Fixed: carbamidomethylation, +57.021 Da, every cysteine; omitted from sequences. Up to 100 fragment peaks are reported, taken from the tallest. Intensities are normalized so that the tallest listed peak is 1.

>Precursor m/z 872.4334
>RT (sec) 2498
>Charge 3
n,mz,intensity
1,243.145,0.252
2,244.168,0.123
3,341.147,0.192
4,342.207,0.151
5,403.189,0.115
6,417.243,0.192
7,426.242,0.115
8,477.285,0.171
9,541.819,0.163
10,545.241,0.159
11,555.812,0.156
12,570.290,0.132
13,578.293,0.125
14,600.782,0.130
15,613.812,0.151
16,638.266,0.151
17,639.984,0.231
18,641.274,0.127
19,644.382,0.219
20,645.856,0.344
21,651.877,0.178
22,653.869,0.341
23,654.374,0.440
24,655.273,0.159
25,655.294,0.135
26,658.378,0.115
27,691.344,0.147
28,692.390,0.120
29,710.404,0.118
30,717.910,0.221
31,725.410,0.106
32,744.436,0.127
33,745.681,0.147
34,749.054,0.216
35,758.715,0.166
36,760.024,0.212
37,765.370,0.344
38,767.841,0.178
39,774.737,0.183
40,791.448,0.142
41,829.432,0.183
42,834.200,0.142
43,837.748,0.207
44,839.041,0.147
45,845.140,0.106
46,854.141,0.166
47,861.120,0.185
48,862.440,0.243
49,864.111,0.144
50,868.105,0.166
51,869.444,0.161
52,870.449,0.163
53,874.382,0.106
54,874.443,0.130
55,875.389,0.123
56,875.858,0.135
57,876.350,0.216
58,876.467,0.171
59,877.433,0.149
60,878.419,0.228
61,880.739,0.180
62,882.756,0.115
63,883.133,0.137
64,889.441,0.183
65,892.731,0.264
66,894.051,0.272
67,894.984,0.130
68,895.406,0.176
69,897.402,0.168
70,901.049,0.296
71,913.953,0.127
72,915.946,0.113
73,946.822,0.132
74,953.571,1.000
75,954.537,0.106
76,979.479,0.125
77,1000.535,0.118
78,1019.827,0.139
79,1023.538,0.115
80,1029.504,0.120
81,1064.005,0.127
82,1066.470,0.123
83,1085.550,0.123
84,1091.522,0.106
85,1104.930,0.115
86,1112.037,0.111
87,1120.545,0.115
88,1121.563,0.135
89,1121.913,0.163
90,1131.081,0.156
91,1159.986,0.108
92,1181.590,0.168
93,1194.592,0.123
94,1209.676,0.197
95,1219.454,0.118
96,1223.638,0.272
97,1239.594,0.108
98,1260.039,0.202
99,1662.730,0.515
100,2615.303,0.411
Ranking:
* VLDWDHNWDQPQQPLTVLADPK, 90%
Modifications: none; Elemental formula: C119H175N31O36; Precursor error: -1.2 ppm; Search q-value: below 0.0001; Organism: Caulobacter vibrioides; Precursor neutral mass: 2614.278 Da; Order not fixed by the main ion series: V1-W8, P14-D20, P21-K22
Explained peaks: 953.571 -> y(9)+, 1662.730 -> b(13)+, 654.374 -> y(12)++ iso1, 653.869 -> y(12)++, 717.910 -> y(13)++, 1209.676 -> y(11)+, 767.841 -> b(12)++, 477.285 -> y(9)++, 655.273 -> b(10)++, 244.168 -> y(2)+, 1066.470 -> b(8)+, 1120.545 -> b(19)-NH3++, 725.410 -> y(7)-H2O+

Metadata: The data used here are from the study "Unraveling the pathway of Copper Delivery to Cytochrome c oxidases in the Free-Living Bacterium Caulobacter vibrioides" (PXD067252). Sample origin: Caulobacter vibrioides NA1000. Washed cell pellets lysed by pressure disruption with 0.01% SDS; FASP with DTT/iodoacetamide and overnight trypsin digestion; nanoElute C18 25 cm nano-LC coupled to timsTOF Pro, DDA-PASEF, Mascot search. Conditions of this sample: strain: NA1000; material: whole cells. Protease used: trypsin. Measured on timsTOF Pro.